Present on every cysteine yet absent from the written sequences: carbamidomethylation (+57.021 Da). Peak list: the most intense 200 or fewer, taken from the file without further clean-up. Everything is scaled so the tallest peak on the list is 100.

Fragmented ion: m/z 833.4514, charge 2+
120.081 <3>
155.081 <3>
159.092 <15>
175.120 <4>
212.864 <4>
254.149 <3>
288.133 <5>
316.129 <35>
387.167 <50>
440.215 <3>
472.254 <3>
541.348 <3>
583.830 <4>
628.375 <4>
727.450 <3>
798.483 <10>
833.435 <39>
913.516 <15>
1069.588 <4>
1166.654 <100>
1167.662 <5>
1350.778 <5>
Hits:
1) WEALPGVDAVSPGVLR (0.99)
Modifications: none | Elemental formula: C76H120N20O22 | Monoisotopic mass: 1664.8886 Da | Matched intensity: 85% | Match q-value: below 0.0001 | Order not shown by the fragments: W1-E2, G6-V7, P12-L15
Labelled peaks: 155.08 [internal-PG], 159.09 [Imm-W], 175.12 [y1], 254.15 [internal-PGV], 288.13 [a2], 316.13 [b2], 387.17 [b3], 440.22 [internal-PGVDA], 541.35 [y5], 583.83 [y12++], 628.38 [y6], 727.45 [y7], 798.48 [y8], 913.52 [y9], 1069.59 [y11], 1166.65 [y12], 1167.66 [y12 iso1], 1350.78 [y14]

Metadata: Organism: Microbacterium sp. Sample conditions: strain: Viu2A. The enzyme used for digestion was trypsin. Spectra from Q Exactive HF.